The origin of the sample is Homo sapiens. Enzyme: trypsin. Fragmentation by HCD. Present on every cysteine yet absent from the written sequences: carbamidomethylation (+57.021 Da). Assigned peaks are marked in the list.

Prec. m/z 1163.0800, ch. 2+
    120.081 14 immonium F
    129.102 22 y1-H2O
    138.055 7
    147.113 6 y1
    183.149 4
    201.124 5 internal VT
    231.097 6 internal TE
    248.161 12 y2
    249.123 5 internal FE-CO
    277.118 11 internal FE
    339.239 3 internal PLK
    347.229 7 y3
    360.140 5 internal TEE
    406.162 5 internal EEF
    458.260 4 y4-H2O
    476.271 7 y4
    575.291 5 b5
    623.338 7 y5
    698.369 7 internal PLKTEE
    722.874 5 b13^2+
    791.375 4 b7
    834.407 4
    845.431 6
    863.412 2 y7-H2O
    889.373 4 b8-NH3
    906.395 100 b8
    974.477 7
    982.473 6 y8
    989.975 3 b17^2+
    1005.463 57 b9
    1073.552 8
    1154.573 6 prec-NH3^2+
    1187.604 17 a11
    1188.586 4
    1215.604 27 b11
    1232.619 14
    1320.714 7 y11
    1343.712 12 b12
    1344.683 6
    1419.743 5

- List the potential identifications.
  AAFERESDVPLKTEEFEVTK
ID confidence: 99%
Alternatives: none

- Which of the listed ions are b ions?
  b5, b7, b8, b9, b11, b12, b13 and b17.

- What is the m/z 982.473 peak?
  m/z 982.473 is labelled y8, which refers to the last 8 residues (TEEFEVTK), charge 1+.

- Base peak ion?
  For m/z 906.395, the assignment is b8: the first 8 residues (AAFERESD), charge 1+.